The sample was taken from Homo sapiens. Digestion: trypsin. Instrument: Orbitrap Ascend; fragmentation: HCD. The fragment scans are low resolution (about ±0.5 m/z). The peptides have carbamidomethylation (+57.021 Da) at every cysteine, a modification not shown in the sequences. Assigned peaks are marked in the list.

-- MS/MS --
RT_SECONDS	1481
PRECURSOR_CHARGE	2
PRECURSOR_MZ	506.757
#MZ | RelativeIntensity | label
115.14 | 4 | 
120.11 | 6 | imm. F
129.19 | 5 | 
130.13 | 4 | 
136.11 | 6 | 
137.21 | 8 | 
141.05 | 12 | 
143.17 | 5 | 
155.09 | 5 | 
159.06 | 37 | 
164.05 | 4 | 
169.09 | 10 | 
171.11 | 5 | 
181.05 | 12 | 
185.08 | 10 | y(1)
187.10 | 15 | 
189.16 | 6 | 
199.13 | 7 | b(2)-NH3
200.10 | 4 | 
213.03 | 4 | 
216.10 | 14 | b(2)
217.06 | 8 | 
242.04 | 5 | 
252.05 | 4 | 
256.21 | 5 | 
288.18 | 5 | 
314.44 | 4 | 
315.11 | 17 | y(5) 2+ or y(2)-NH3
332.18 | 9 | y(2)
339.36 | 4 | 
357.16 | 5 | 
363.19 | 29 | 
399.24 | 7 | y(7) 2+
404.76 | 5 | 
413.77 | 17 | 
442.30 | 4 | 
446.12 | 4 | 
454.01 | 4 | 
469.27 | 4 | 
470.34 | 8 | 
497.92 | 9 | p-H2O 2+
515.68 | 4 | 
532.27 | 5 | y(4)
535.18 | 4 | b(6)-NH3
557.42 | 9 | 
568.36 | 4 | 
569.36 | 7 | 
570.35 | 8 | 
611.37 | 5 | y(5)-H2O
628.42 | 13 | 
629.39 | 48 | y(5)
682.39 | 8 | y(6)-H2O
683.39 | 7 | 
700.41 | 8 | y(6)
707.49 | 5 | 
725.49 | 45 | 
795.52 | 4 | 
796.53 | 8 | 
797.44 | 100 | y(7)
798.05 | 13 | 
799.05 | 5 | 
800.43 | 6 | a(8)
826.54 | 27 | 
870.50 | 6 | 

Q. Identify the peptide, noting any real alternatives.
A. SQPAPAEFR[+10.0083] (prob. 0.99)